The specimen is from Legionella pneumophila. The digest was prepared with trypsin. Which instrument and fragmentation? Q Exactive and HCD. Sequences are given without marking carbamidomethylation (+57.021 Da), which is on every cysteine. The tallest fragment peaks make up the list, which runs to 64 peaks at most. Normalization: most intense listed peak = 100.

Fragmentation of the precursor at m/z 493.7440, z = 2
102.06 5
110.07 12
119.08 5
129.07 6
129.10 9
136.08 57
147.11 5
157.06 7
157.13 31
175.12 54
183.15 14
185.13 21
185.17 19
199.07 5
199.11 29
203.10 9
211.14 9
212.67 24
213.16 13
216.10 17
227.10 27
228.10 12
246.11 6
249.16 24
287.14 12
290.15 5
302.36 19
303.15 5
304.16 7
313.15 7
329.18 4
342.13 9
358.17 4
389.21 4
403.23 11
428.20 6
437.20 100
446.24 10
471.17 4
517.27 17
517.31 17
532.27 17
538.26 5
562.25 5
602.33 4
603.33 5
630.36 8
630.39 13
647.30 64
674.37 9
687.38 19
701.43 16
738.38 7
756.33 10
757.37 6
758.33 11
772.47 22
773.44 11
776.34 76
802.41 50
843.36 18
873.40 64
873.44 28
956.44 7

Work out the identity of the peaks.
y(1) (175.12) | y(2) (290.15) | y(3) (403.23) | y(4) (532.27) | y(5) (647.30) | y(6) (776.34) | y(7) (873.40) | y(7)++ (437.20) | b(2) (211.14) | y(6)-H2O (758.33) | y(7)-H2O++ (428.20) | a(2) (183.15) | internal PED (342.13) | internal PEDE (471.17) | Imm-E (102.06)

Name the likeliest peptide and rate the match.
IPEDELDR, 0.99
Probably mixed in: IADGLAAAER [z=2] - b(2) (185.13) | y(2) (304.16) | y(4) (446.24) | y(5) (517.27) | y(6) (630.36) | y(7) (687.38) | y(8) (802.41) | y(9) (873.44)